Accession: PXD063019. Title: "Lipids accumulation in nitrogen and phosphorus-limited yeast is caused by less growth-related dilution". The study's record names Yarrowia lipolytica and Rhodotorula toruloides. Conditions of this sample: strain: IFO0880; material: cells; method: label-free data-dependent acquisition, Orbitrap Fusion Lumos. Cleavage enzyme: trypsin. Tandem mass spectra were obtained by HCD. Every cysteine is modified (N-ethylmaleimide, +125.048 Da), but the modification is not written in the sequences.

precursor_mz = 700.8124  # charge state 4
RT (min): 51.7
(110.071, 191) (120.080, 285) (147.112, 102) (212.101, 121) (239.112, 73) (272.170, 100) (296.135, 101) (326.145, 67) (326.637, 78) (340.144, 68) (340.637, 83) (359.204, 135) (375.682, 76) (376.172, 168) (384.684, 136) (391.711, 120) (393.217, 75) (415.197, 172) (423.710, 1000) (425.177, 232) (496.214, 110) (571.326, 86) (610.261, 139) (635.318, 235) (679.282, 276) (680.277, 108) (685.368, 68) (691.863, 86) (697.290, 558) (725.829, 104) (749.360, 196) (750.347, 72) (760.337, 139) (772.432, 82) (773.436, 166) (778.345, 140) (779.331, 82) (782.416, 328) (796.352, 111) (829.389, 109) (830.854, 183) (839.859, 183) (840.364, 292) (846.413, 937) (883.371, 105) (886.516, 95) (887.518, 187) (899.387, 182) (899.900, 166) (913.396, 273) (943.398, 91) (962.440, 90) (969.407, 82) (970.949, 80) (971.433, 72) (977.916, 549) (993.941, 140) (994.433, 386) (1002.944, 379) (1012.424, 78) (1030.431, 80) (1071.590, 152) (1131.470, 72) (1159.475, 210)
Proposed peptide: ASHEANSVSELTHSCFEPNNQM[Oxidation]VK
Confidence: 0.99
Elemental formula: C116H178N34O43S2
Bond coverage: 15 of 23
Stretches of unproven order: A1-H3, S9-E10, L11-S14, N20-Q21, M22-V23
Annotated peaks: 110.071 -> imm(H) | 120.080 -> imm(F) | 147.112 -> y1 | 212.101 -> int. PN | 239.112 -> int. TH | 296.135 -> b3 | 326.145 -> int. THS | 340.144 -> b7-18^2+ | 340.637 -> b7-17^2+ | 391.711 -> y7-64^2+ | 393.217 -> y3 | 415.197 -> y7-17^2+ | 423.710 -> y7^2+ | 425.177 -> b4 | 496.214 -> b5 | 610.261 -> b6 | 635.318 -> y5 | 679.282 -> b7-18 | 697.290 -> b7 | 725.829 -> b14^2+ | 749.360 -> y6 | 778.345 -> b8-18 | 779.331 -> b8-17 | 782.416 -> y7-64 | 796.352 -> b8 | 829.389 -> y7-17 | 830.854 -> b15-18^2+ | 839.859 -> b15^2+ | 840.364 -> b15^2+ isotope | 846.413 -> y7 | 913.396 -> b16^2+ | 969.407 -> b17-17^2+ | 977.916 -> b17^2+ | 993.941 -> y16-18^2+ | 994.433 -> b10-18 | 1002.944 -> y16^2+ | 1012.424 -> b10 | 1131.470 -> b20-18^2+